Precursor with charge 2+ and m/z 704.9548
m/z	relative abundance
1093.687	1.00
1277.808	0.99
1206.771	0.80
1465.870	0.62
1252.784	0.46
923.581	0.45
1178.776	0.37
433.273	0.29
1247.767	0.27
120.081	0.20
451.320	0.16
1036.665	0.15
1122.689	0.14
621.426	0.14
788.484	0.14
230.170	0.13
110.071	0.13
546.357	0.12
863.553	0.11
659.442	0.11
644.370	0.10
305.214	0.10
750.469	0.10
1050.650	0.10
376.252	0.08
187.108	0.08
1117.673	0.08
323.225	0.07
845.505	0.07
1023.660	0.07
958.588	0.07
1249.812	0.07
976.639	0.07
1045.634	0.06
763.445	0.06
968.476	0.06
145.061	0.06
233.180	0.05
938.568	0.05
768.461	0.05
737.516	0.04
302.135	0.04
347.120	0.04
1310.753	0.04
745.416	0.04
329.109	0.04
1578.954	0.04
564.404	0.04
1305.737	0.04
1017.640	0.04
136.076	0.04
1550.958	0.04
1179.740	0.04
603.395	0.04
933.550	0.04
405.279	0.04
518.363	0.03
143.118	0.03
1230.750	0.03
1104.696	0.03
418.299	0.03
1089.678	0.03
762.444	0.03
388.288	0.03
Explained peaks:
305.21 cleaved tag
405.28 a_1
433.27 b_1
451.32 y_1
518.36 a_2
546.36 b_2
564.40 y_2
621.43 y_3
659.44 b_3
750.47 y_4
788.48 b_4
845.51 b_5
863.55 y_5
958.59 b_6
976.64 y_6
Possible sequences:
1. (+304.21)-QILEGLK(+304.21) 99%
Formula: C52[13C]14H115N11[15N]4O17
Intensity explained: 17%
Order taken from the database: none

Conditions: Source organism: Rattus norvegicus. Recorded for this sample: material: hippocampus; time: young adult (8 weeks old at start); tmt mix: ethanol gavage and water gavage rats; fraction: 12. Proteolysis: trypsin. Spectrometer: Q Exactive HF.